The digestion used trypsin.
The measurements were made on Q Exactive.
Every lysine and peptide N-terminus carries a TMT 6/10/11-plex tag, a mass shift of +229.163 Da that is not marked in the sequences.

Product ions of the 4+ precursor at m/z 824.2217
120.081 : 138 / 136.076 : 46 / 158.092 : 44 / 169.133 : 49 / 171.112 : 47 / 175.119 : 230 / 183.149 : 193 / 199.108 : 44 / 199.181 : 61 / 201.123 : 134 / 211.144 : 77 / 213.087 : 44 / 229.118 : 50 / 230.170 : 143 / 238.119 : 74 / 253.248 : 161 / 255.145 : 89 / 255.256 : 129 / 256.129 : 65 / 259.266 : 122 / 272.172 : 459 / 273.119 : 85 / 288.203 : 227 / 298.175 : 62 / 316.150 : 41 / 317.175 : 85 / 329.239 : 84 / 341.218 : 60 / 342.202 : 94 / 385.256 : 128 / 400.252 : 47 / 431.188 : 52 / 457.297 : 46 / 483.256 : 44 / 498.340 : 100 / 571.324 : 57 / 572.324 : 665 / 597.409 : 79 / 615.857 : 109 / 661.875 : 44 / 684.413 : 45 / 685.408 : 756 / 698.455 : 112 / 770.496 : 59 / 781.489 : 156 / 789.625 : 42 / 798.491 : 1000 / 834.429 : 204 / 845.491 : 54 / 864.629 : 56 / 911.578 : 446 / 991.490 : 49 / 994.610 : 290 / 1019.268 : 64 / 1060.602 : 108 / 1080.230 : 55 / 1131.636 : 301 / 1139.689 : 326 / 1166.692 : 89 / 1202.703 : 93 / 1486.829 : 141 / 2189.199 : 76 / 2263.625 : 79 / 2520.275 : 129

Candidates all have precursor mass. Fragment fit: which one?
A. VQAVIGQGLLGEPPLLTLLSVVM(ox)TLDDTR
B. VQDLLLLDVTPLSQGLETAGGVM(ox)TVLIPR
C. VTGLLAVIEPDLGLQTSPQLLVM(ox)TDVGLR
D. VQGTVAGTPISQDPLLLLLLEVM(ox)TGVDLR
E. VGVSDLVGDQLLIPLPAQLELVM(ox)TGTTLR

Select B (VQDLLLLDVTPLSQGLETAGGVM(ox)TVLIPR). Matched b and y ions: 3 for A, 14 for B, 3 for C, 4 for D and 3 for E.

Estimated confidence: 99%
What each peak is: 158.09 y1-17 | 171.11 GL internal | 175.12 y1 | 183.15 PL-28 internal | 199.11 TP internal | 201.12 VT internal | 211.14 PL internal | 229.12 DL internal | 230.17 tag ion | 255.15 y2-17 | 272.17 y2 | 273.12 SQG internal | 298.18 VTP internal | 316.15 DVT internal | 329.24 b1 | 341.22 y6-17^2 | 342.20 DLL internal | 385.26 y3 | 457.30 b2 | 483.26 PLSQG internal | 498.34 y4 | 572.32 b3 | 597.41 y5 | 685.41 b4 | 698.46 y6 | 770.50 a5 | 781.49 y7-64 | 798.49 b5 | 845.49 y7 | 911.58 b6 | 994.61 y10-64 | 1139.69 b8 | 1166.69 y12-64